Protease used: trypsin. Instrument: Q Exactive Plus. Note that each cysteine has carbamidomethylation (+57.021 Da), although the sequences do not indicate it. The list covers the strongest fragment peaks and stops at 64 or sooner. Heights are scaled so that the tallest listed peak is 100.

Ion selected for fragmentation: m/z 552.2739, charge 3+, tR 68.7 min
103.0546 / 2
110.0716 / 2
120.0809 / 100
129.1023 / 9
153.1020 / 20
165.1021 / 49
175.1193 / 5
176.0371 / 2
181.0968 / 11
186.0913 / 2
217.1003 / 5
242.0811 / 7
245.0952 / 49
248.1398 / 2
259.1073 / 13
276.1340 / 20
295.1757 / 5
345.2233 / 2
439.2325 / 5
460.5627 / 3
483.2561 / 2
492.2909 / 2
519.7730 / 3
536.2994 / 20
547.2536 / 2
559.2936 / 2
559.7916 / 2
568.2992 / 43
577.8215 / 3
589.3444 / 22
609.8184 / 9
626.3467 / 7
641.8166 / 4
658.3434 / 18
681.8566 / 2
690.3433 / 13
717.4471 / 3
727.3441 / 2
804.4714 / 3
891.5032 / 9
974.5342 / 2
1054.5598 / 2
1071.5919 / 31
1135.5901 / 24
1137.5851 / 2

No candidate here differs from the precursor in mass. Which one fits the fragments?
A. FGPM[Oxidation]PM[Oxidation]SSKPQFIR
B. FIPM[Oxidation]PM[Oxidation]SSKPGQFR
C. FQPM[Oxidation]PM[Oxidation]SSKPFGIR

FQPM[Oxidation]PM[Oxidation]SSKPFGIR, labeled C. How many b and y ions does each candidate match? 1 for A, 1 for B and 13 for C.

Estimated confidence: 99%
Fragment annotation:
* 175.1193 = y1
* 345.2233 = y3
* 492.2909 = y4
* 589.3444 = y5
* 295.1757 = y5²⁺
* 804.4714 = y7
* 891.5032 = y8
* 519.7730 = y9²⁺
* 1135.5901 = y10
* 568.2992 = y10²⁺
* 641.8166 = y11²⁺
* 690.3433 = y12²⁺
* 460.5627 = y12³⁺
* 276.1340 = b2
* 974.5342 = y9-CH4SO
* 1071.5919 = y10-CH4SO
* 536.2994 = y10-CH4SO²⁺
* 559.2936 = y10-H2O²⁺
* 559.7916 = y10-NH3²⁺
* 609.8184 = y11-CH4SO²⁺
* 658.3434 = y12-CH4SO²⁺
* 259.1073 = b2-NH3
* 248.1398 = a2
* 217.1003 = internal-PM[Oxidation]-CO
* 245.0952 = internal-PM[Oxidation]
* 547.2536 = internal-PM[Oxidation]SSK
* 120.0809 = immonium F